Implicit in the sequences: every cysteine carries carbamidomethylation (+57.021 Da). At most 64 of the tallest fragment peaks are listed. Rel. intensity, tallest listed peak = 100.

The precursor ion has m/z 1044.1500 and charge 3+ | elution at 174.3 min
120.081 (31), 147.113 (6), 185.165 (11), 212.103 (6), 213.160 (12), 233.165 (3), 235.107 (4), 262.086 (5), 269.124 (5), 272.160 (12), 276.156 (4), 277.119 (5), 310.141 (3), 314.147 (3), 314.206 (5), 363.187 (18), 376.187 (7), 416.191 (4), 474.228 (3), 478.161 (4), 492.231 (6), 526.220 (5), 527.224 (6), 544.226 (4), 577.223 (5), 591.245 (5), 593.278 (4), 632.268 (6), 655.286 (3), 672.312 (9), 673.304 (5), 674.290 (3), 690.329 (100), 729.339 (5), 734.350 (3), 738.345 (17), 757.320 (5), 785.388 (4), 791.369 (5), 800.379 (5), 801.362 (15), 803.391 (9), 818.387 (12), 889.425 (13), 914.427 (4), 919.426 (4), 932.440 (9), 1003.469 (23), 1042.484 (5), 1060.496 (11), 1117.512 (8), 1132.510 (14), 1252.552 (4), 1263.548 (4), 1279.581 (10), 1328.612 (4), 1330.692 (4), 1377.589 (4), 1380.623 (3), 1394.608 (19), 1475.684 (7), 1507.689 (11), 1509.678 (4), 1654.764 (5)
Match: VLTCTDLEQGPNFFLDFENAQPTESEK with an M+1 precursor
Confidence in the match: 90%
PTMs: only the fixed ones
Molecular formula: C137H205N33O49S
From protein: CYFIP-related Rac1 interactor B (CYRIB, Q9NUQ9)
Position in protein: 7-33
Species: Homo sapiens
Precursor neutral mass: 3129.428 Da (M+1 peak)
Stretches of unproven order: V1-L2, C4-L7, P11-N12
Fragment matches: 147.113 is y1, 276.156 is y2, 363.187 is y3, 492.231 is y4, 593.278 is y5, 690.329 is y6, 818.387 is y7, 889.425 is y8, 1003.469 is y9, 1132.510 is y10, 1279.581 is y11, 1394.608 is y12, 1507.689 is y13, 1654.764 is y14, 213.160 is b2, 314.206 is b3, 803.391 is b7, 932.440 is b8, 1060.496 is b9, 1117.512 is b10, 1328.612 is b12, 1475.684 is b13, 673.304 is y6-NH3, 800.379 is y7-H2O, 801.362 is y7-NH3, 1377.589 is y12-NH3, 785.388 is b7-H2O, 914.427 is b8-H2O, 1042.484 is b9-H2O, 185.165 is a2, 212.103 is int. PN, 262.086 is int. TC, 269.124 is int. GPN, 277.119 is int. FE, 314.147 is int. NAQ, 376.187 is int. FLD, 416.191 is int. GPNF, 478.161 is int. TCTD, 544.226 is int. PTESE, 734.350 is int. PNFFLD, 120.081 is imm. F

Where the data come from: The sample was taken from Homo sapiens. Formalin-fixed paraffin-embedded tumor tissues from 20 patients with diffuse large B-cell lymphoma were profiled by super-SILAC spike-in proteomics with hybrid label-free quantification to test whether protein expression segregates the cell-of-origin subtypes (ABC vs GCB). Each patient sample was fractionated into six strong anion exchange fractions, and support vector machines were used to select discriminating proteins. Conditions of this sample: material: formalin-fixed paraffin-embedded tumor tissue; clinical group: diffuse large B-cell lymphoma; mixed: patient tumor and super-SILAC cell line standard; extract: tryptic peptides, strong anion exchange fractionation. Proteins were cut into peptides with trypsin. Fragmentation = HCD.